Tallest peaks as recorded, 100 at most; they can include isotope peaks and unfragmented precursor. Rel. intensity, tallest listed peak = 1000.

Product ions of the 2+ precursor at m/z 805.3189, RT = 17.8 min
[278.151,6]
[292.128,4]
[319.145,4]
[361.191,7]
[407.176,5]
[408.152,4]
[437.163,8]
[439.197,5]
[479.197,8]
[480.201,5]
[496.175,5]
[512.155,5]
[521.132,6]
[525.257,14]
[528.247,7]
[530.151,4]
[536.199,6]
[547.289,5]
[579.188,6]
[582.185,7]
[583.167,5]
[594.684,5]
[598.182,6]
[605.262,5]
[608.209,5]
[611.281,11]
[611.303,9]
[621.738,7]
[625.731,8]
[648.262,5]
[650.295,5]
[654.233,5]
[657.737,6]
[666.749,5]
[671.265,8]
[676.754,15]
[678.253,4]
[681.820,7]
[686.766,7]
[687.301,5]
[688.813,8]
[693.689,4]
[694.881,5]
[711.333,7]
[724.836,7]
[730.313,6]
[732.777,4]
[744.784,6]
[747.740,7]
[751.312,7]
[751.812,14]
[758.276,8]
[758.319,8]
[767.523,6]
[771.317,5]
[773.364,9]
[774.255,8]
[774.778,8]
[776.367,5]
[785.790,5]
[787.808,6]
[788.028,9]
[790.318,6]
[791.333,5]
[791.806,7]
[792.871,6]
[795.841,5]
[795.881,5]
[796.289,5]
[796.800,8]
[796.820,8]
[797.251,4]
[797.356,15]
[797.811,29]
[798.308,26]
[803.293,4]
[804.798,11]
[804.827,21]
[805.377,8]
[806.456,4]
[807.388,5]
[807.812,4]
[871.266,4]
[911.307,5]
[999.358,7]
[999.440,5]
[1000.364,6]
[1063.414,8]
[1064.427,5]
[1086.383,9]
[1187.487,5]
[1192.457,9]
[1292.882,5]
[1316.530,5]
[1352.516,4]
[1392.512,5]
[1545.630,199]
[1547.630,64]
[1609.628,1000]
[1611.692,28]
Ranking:
1) KEC[Carbamidomethyl]EEYC[Carbamidomethyl]SVM[Oxidation]MK, probability 0.30
2) KEC[Carbamidomethyl]EEYC[Carbamidomethyl]SVMM[Oxidation]K, probability 0.30
Same sequence; the site is what is uncertain.
Neutral mass: 1608.623 Da
What each peak is for the leading candidate: 278.151 = y2 +MK, 611.281 = y5 +SVM[Oxidation], 771.317 = y6 +C[Carbamidomethyl], 1063.414 = y8 +EY, 1192.457 = y9 +E, 1352.516 = y10 +C[Carbamidomethyl], 676.754 = y10++, 999.358 = b7, 1086.383 = b8 +S, 666.749 = b10++ +VM[Oxidation], 361.191 = y3-CH4SO, 407.176 = y3-H2O, 547.289 = y5-CH4SO, 657.737 = b10-H2O++, 796.800 = p-NH3++, 1609.628 = p, 1000.364 = b7 13C

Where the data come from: Enzyme used for proteolysis: trypsin. Tandem mass spectra were obtained on timsTOF Pro.